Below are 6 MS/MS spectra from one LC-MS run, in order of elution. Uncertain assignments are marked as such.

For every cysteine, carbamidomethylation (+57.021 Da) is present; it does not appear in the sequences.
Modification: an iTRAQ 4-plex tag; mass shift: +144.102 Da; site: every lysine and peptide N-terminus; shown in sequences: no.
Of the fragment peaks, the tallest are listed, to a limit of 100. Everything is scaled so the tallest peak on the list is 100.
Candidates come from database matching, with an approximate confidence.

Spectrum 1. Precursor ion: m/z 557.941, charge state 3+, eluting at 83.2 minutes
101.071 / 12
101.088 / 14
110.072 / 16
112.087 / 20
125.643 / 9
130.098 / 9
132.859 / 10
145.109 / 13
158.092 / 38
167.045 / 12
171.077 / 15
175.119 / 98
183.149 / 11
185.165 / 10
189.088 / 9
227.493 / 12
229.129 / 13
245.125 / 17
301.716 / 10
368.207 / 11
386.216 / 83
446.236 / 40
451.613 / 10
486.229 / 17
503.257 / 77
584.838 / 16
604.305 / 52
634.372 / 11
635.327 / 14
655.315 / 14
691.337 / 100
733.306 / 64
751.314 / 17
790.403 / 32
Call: ATS(+79.97)PSTLVSTGPSSR
Conf.: 0.80
Alternative assignments: AT(+79.97)SPSTLVSTGPSSR - 0.15
Positional isomers that this scan does not fully resolve.
Species: Mus musculus
Explained peaks, taking the likeliest candidate:
| m/z | ion |
|---|---|
| 691.34 | y7 |
| 175.12 | y1 |
| 386.22 | b3-H3PO4 |
| 503.26 | y5 |
| 604.31 | y6 |
| 446.24 | y4 |
| 158.09 | y1-NH3 |
| 790.40 | y8 |
| 112.09 | immonium R-NH3 |
| 245.13 | y2-NH3 |
| 486.23 | y5-NH3 |
| 751.31 | b6-H2O |
| 171.08 | internal ST-H2O |
| 145.11 | intact tag |
| 189.09 | internal ST |

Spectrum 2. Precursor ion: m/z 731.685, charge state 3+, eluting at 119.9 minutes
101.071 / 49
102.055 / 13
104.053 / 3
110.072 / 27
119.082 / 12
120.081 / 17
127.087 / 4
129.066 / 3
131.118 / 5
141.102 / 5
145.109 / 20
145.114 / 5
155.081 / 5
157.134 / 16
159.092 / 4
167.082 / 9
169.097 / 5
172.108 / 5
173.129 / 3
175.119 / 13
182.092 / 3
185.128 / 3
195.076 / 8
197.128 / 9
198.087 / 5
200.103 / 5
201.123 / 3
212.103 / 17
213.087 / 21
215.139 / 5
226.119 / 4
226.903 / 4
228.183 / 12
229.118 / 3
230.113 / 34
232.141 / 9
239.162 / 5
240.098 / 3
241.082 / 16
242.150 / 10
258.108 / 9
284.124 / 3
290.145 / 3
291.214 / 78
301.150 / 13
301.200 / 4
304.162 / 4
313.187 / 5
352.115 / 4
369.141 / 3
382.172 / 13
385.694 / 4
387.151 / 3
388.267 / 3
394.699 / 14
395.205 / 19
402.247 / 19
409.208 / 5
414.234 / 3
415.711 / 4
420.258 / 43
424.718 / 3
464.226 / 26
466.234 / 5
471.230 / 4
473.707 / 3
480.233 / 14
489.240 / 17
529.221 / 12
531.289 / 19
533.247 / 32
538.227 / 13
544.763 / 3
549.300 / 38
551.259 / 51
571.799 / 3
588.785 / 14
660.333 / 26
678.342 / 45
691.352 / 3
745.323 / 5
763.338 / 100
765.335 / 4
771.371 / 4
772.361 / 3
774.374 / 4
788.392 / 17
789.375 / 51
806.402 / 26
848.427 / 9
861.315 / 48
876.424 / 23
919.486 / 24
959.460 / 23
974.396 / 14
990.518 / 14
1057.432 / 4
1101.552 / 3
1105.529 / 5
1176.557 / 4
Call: SYSS(+79.97)PDITQALQEEEK
Conf.: 0.50
Alternative assignments: SYS(+79.97)SPDITQALQEEEK - 0.40
Positional isomers that this scan does not fully resolve.
Species: Mus musculus
Explained peaks, taking the likeliest candidate:
| m/z | ion |
|---|---|
| 763.34 | b6-H3PO4 |
| 291.21 | y1 |
| 551.26 | b4-H3PO4 |
| 789.38 | y5-NH3 |
| 101.07 | immonium Q |
| 861.32 | b6 |
| 678.34 | y4 |
| 420.26 | y2 |
| 549.30 | y3 |
| 230.11 | internal TQ |
| 806.40 | y5 |
| 464.23 | b3-H2O |
| 660.33 | y4-H2O |
| 919.49 | y6 |
| 876.42 | b7-H3PO4 |
| 213.09 | internal PD |
| 145.11 | intact tag |
| 531.29 | y3-H2O |
| 402.25 | y2-H2O |
| 395.21 | b2 |
| 212.10 | internal TQ-H2O |
| 788.39 | y5-H2O |
| 157.13 | internal AL-CO |
| 394.70 | y5-H2O++ |
| 974.40 | b7 |
| 990.52 | y7 |
| 102.06 | immonium E |
| 301.15 | internal TQA |
| 242.15 | internal LQ |
| 232.14 | b1 |
| 197.13 | internal IT-H2O |
| 258.11 | internal QE |
| 172.11 | internal QA-CO |
| 215.14 | internal IT |
| 200.10 | internal QA |
| 1105.53 | b9-H3PO4 |
| 313.19 | internal QAL |
| 1057.43 | b8-H2O |
| 1176.56 | b10-H3PO4 |
| 201.12 | internal DI-CO |
| 185.13 | internal AL |
| 240.10 | internal QE-H2O |
| 414.23 | internal ITQA |
| 1101.55 | y8-NH3 |
| 369.14 | internal QEE-H2O |
| 229.12 | internal DI |
| 387.15 | internal QEE |

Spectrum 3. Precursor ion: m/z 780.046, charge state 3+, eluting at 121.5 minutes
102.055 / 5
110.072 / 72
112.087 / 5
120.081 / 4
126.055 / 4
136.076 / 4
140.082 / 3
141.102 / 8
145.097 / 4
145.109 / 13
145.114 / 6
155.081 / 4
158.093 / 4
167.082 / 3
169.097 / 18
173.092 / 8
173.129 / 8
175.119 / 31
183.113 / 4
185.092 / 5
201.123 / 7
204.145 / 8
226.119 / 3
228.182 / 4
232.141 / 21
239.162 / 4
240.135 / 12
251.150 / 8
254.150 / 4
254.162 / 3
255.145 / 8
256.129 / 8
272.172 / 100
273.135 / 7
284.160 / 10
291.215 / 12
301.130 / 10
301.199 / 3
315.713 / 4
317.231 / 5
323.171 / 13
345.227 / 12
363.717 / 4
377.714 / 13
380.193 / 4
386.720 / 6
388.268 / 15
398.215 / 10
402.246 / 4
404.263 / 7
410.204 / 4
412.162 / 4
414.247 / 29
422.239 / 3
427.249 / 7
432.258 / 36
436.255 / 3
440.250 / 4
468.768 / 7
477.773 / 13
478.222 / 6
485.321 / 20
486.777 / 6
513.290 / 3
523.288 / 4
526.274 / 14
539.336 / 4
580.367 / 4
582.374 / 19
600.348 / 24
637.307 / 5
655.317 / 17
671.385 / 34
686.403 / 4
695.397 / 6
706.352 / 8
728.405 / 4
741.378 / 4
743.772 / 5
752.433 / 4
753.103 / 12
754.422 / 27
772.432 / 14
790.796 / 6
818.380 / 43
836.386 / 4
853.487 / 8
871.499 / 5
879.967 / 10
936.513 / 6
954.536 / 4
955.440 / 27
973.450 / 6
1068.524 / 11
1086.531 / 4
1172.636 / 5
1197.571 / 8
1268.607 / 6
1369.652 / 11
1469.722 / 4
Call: SLSPAATVTAELHYEQGS(+79.97)PR
Conf.: 0.99
Intensity explained: 71%
Bonds covered: 10 of 19
Species: Mus musculus
Order not shown by the fragments: P4-A5, T9-E11, L12-S18
Explained peaks:
| m/z | ion |
|---|---|
| 272.17 | y2 |
| 110.07 | immonium H |
| 818.38 | y7-H3PO4 |
| 432.26 | b3 |
| 671.39 | b6 |
| 175.12 | y1 |
| 414.25 | b3-H2O |
| 754.42 | b7-H2O |
| 955.44 | y8-H3PO4 |
| 600.35 | b5 |
| 232.14 | b1 |
| 169.10 | internal PA |
| 655.32 | y6-H3PO4 |
| 772.43 | b7 |
| 526.27 | y5-H3PO4 |
| 145.11 | intact tag |
| 240.14 | internal PAA |
| 345.23 | b2 |
| 1369.65 | y12-H3PO4 |
| 1068.52 | y9-H3PO4 |
| 398.22 | y4-H3PO4 |
| 301.13 | internal HY |
| 173.09 | internal AT |
| 173.13 | internal LS-CO |
| 1197.57 | y10-H3PO4 |
| 251.15 | internal LH |
| 256.13 | internal SPA |
| 255.15 | y2-NH3 |
| 141.10 | internal PA-CO |
| 853.49 | b8-H2O |
| 204.15 | a1 |
| 273.14 | internal HY-CO |
| 404.26 | a3 |
| 201.12 | internal LS |
| 1268.61 | y11-H3PO4 |
| 478.22 | y8-H3PO4++ |
| 1172.64 | b11 |
| 102.06 | immonium E |
| 112.09 | immonium R-NH3 |
| 871.50 | b8 |
| 185.09 | internal SP |
| 317.23 | a2 |
| 145.10 | internal AT-CO |
| 440.25 | internal PAATV |
| 183.11 | internal LS-H2O |
| 155.08 | internal AT-H2O |
| 136.08 | immonium Y |
| 954.54 | b9-H2O |
| 380.19 | internal ELH |
| 158.09 | y1-NH3 |
| 254.16 | y2-H2O |
| 167.08 | internal SP-H2O |

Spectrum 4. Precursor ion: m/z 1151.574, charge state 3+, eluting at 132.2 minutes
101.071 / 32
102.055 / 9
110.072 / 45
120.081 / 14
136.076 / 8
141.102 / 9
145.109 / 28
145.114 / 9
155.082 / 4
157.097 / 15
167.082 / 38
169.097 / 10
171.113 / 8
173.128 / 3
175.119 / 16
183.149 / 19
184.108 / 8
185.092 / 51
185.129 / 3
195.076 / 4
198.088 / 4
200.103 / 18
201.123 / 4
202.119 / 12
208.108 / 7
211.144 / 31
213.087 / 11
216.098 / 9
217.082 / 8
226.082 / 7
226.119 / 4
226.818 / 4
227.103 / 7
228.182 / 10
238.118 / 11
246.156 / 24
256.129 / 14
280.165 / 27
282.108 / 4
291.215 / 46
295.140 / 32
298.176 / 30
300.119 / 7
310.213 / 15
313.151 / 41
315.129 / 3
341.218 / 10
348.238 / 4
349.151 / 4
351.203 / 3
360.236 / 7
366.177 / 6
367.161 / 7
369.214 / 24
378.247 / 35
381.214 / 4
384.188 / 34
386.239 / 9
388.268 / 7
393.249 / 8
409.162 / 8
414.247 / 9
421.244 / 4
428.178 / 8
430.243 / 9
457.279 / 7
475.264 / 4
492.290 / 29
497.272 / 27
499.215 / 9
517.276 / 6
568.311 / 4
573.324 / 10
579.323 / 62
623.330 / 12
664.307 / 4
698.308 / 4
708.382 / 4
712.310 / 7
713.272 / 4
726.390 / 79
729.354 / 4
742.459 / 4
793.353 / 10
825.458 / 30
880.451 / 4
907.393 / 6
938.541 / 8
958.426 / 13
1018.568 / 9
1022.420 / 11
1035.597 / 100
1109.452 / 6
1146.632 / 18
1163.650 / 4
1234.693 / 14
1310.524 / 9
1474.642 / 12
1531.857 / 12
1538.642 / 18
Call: TPSSM(+15.99)ENDSSNLDPSQAPSLAQPLVFSNSK
Conf.: 0.90
Intensity explained: 65%
Bonds covered: 21 of 29
Order not shown by the fragments: P2-S3, S10-N11, L12-D13, P14-A17, P18-L20
Explained peaks:
| m/z | ion |
|---|---|
| 1035.60 | y8 |
| 726.39 | y5 |
| 579.32 | y4 |
| 291.22 | y1 |
| 313.15 | internal PSQ |
| 378.25 | y2 |
| 384.19 | internal PSQA |
| 295.14 | internal PSQ-H2O |
| 101.07 | immonium Q |
| 298.18 | internal PSL |
| 825.46 | y6 |
| 492.29 | y3 |
| 145.11 | intact tag |
| 497.27 | internal PSLAQ |
| 280.17 | internal PSL-H2O |
| 246.16 | b1 |
| 369.21 | internal APSL |
| 1538.64 | b13 |
| 1146.63 | y9-NH3 |
| 310.21 | internal PLV |
| 120.08 | immonium F |
| 1234.69 | y10 |
| 256.13 | internal APS |
| 958.43 | b8-CH4SO |
| 1531.86 | y13 |
| 1474.64 | b13-CH4SO |
| 238.12 | internal APS-H2O |
| 1022.42 | b8 |
| 573.32 | y9-H2O++ |
| 793.35 | b6 |
| 1018.57 | y8-NH3 |
| 102.06 | immonium E |
| 1310.52 | b11 |
| 430.24 | b3 |
| 938.54 | y7 |
| 428.18 | internal DPSQ |
| 360.24 | y2-H2O |
| 300.12 | internal DPS |
| 457.28 | internal PLVF |
| 907.39 | b7 |
| 517.28 | b4 |
| 1109.45 | b9 |
| 282.11 | internal DPS-H2O |
| 664.31 | b5 |
| 1163.65 | y9 |
| 729.35 | b6-CH4SO |
| 349.15 | internal FSN |
| 708.38 | y5-H2O |
| 475.26 | y3-NH3 |

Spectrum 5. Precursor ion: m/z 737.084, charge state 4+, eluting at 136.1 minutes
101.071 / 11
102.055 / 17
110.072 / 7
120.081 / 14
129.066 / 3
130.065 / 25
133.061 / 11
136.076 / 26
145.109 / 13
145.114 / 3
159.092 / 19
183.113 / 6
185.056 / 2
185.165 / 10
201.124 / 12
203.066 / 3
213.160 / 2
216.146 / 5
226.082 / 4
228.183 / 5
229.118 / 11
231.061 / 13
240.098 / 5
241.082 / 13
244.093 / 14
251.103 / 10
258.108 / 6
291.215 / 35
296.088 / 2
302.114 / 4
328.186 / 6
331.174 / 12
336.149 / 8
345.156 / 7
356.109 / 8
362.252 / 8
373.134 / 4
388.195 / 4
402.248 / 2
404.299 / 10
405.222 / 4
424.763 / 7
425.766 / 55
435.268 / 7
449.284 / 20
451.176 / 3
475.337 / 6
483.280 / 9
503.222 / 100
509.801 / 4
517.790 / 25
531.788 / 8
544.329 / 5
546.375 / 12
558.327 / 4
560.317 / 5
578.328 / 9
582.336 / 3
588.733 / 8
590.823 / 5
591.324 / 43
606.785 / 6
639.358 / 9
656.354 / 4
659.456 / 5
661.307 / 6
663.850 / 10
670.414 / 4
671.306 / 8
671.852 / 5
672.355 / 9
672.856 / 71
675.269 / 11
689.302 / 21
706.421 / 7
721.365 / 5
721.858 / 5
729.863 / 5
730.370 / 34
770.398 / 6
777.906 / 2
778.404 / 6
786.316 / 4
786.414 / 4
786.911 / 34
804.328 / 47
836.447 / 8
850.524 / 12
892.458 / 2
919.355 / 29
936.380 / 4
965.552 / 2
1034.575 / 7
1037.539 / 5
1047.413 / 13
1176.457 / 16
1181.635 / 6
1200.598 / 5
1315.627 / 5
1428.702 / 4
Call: ADGDWDDQEVLDYFS(+79.97)DKESAK
Conf.: 0.99
Intensity explained: 71%
Bonds covered: 15 of 20
Species: Mus musculus
Order not shown by the fragments: V10-S15
Explained peaks:
| m/z | ion |
|---|---|
| 503.22 | b4 |
| 672.86 | y9-H3PO4++ |
| 425.77 | y5++ |
| 804.33 | b6 |
| 591.32 | y8-H3PO4++ |
| 291.22 | y1 |
| 730.37 | y10-H3PO4++ |
| 786.91 | y11-H3PO4++ |
| 919.36 | b7 |
| 136.08 | immonium Y |
| 517.79 | y7-H3PO4++ |
| 689.30 | b5 |
| 449.28 | y3 |
| 159.09 | immonium W |
| 102.06 | immonium E |
| 1176.46 | b9 |
| 244.09 | internal DQ |
| 120.08 | immonium F |
| 1047.41 | b8 |
| 145.11 | intact tag |
| 231.06 | internal DD |
| 331.17 | b2 |
| 850.52 | y5 |
| 201.12 | internal EV-CO |
| 101.07 | immonium Q |
| 229.12 | internal EV |
| 185.17 | internal VL-CO |
| 578.33 | y4 |
| 483.28 | y6++ |
| 362.25 | y2 |
| 836.45 | y12-H3PO4++ |
| 1034.58 | y7-H3PO4 |
| 661.31 | a5 |
| 258.11 | internal QE |
| 1181.64 | y8-H3PO4 |
| 328.19 | internal VLD |
| 216.15 | b1 |
| 560.32 | y4-H2O |
| 240.10 | internal QE-H2O |
| 302.11 | internal DW |
| 388.20 | b3 |
| 373.13 | internal DQE |
| 786.32 | b6-H2O |
| 203.07 | internal DD-CO |
| 402.25 | internal KE |
| 213.16 | internal VL |
| 965.55 | y6 |

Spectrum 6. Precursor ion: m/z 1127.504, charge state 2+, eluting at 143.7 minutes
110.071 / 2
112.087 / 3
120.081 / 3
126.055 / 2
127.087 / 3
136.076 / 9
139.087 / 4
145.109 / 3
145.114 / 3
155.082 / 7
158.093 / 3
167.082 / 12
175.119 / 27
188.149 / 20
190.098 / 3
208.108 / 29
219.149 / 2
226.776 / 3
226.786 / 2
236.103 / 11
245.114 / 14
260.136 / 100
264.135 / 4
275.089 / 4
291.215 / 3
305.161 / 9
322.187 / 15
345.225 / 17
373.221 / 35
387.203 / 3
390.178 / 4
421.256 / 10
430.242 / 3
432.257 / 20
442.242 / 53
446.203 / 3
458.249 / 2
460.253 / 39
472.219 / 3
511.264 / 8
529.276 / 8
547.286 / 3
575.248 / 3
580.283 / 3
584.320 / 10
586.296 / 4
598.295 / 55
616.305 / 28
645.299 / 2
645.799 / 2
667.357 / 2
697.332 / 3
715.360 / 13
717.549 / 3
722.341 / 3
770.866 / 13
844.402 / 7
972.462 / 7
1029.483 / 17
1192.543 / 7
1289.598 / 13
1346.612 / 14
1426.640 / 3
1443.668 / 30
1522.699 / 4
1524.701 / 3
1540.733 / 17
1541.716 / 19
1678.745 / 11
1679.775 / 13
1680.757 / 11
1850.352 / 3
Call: DLSSS(+79.97)PPGPYGQEMYVFR
Conf.: 0.98
Intensity explained: 67%
Bonds covered: 17 of 17
Species: Mus musculus
Order not shown by the fragments: none
Explained peaks:
| m/z | ion |
|---|---|
| 260.14 | b1 |
| 442.24 | b3-H2O |
| 460.25 | b3 |
| 373.22 | b2 |
| 1443.67 | y12 |
| 616.31 | b5-H3PO4 |
| 175.12 | y1 |
| 432.26 | a3 |
| 1540.73 | y13 |
| 345.23 | a2 |
| 1029.48 | y8 |
| 322.19 | y2 |
| 1346.61 | y11 |
| 770.87 | y13++ |
| 715.36 | y5 |
| 1289.60 | y10 |
| 421.26 | y3 |
| 584.32 | y4 |
| 305.16 | y2-NH3 |
| 136.08 | immonium Y |
| 529.28 | b4-H2O |
| 844.40 | y6 |
| 155.08 | internal PG |
| 1192.54 | y9 |
| 972.46 | y7 |
| 547.29 | b4 |
| 722.34 | y12++ |
| 446.20 | internal PYGQ |
| 158.09 | y1-NH3 |
| 120.08 | immonium F |
| 1426.64 | y12-NH3 |
| 575.25 | internal PYGQE |
| 127.09 | internal PG-CO |
| 112.09 | immonium R-NH3 |
| 145.11 | intact tag |
| 472.22 | internal PGPYG |
| 645.80 | y10++ M+1 |
| 645.30 | y10++ |

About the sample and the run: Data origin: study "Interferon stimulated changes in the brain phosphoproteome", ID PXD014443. Origin (species): Mus musculus. Conditions of this sample: material: primary astrocytes; extract: singly phosphorylated peptides; fraction: 2. Digestion protease: trypsin. The peptides were measured on Q Exactive.